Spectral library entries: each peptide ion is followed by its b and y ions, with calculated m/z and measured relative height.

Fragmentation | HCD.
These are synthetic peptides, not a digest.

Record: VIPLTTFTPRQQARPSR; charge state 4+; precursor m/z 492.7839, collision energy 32
175.119 1 y1
213.160 7 b2
448.581 1 y11³⁺
482.264 5 y12³⁺
515.946 51 y13³⁺
548.310 3 y9²⁺
553.641 33 y14³⁺
585.992 100 y15³⁺
672.368 3 y11²⁺
722.892 3 y12²⁺
773.416 13 y13²⁺
829.958 4 y14²⁺

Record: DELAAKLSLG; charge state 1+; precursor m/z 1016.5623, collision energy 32
189.123 2 y2
245.077 53 b2
276.155 2 y3
358.161 100 b3
389.239 2 y4
429.198 100 b4
500.235 54 b5
517.334 32 y5
588.372 14 y6
628.330 9 b6
659.409 5 y7
741.414 73 b7
828.446 29 b8
941.530 7 b9

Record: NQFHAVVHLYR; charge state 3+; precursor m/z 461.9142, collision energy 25
175.119 6 y1
243.109 29 b2
294.666 30 y4²⁺
338.182 8 y2
344.200 6 y5²⁺
390.177 5 b3
429.253 20 y7²⁺
451.266 24 y3
467.238 4 b8²⁺
497.783 56 y8²⁺
571.317 100 y9²⁺
588.325 26 y4
635.346 6 y10²⁺
687.394 18 y5
697.342 8 b6
786.462 7 y6
796.410 9 b7
857.499 25 y7

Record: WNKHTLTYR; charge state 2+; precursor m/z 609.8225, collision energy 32
175.119 17 y1
301.130 14 b2
338.182 5 y2
395.714 27 y6²⁺
429.224 4 b3
439.230 12 y3
459.761 17 y7²⁺
516.783 20 y8²⁺
522.767 3 b8²⁺
552.314 21 y4
566.283 1 b4
653.362 68 y5
667.331 2 b5
780.415 1 b6
790.421 100 y6
918.516 27 y7
1032.558 10 y8
1044.526 4 b8

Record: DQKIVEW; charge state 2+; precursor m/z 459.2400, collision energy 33
205.097 100 y1
244.093 33 b2
334.140 6 y2
372.188 20 b3
433.208 3 y3
485.272 36 b4
584.340 18 b5
674.387 15 y5
713.383 10 b6

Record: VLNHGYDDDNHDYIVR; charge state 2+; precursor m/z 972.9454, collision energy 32
175.119 45 y1
213.160 20 b2
274.187 18 y2
327.203 12 b3
387.271 12 y3
464.262 18 b4
521.283 24 b5
550.335 97 y4
665.362 22 y5
684.346 10 b6
698.282 8 b12²⁺
741.318 25 y12²⁺
779.813 4 b13²⁺
799.373 15 b7
802.421 14 y6
809.848 82 y13²⁺
836.355 5 b14²⁺
866.869 41 y14²⁺
914.400 11 b8
916.464 55 y7
923.411 12 y15²⁺
1029.427 13 b9
1031.490 37 y8
1143.470 4 b10
1146.517 39 y9
1261.544 46 y10
1280.529 4 b11
1395.556 13 b12
1424.608 37 y11
1481.629 100 y12
1618.688 11 y13

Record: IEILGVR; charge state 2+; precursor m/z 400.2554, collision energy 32
175.119 18 y1
243.134 45 b2
274.187 2 y2
331.209 26 y3
356.218 3 b3
444.293 46 y4
557.377 100 y5
686.420 64 y6

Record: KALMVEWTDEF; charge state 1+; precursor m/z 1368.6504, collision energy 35
166.086 3 y1
200.139 13 b2
295.129 3 y2
313.223 42 b3
410.156 5 y3
444.264 67 b4
511.203 7 y4
543.332 100 b5
672.375 83 b6
697.283 9 y5
858.454 45 b7
959.502 23 b8
1074.529 25 b9
1203.571 14 b10

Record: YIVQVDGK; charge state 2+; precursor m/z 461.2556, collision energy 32
147.113 4 y1
204.134 36 y2
277.155 34 b2
319.161 39 y3
323.182 2 y6²⁺
376.223 2 b3
418.230 42 y4
546.288 21 y5
645.357 100 y6
758.441 13 y7

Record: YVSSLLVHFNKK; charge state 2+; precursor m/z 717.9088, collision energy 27
147.113 48 y1
263.139 63 b2
275.208 7 y2
350.171 14 b3
389.251 14 y3
499.811 5 y8²⁺
536.319 26 y4
543.327 16 y9²⁺
550.287 10 b5
586.843 86 y10²⁺
636.377 31 y11²⁺
663.371 13 b6
673.378 65 y5
762.440 7 b7
772.446 52 y6
885.531 55 y7
899.499 12 b8
998.615 12 y8
1046.567 18 b9
1085.647 18 y9
1160.610 9 b10
1172.679 100 y10

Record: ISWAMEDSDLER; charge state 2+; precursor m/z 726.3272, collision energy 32
175.119 18 y1
201.123 11 b2
304.162 4 y2
387.203 8 b3
417.246 20 y3
458.240 5 b4
532.273 5 y4
619.305 39 y5
626.269 2 y10²⁺
734.332 31 y6
863.374 58 y7
994.415 100 y8
1065.452 91 y9
1251.531 20 y10
1338.563 21 y11

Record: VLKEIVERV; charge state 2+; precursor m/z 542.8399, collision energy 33
213.160 11 b2
274.187 6 y2
341.255 3 b3
403.230 9 y3
436.764 61 y7²⁺
470.297 14 b4
484.300 4 b8²⁺
493.306 23 y8²⁺
502.298 25 y4
583.381 2 b5
615.382 50 y5
744.425 100 y6
872.520 73 y7
985.604 7 y8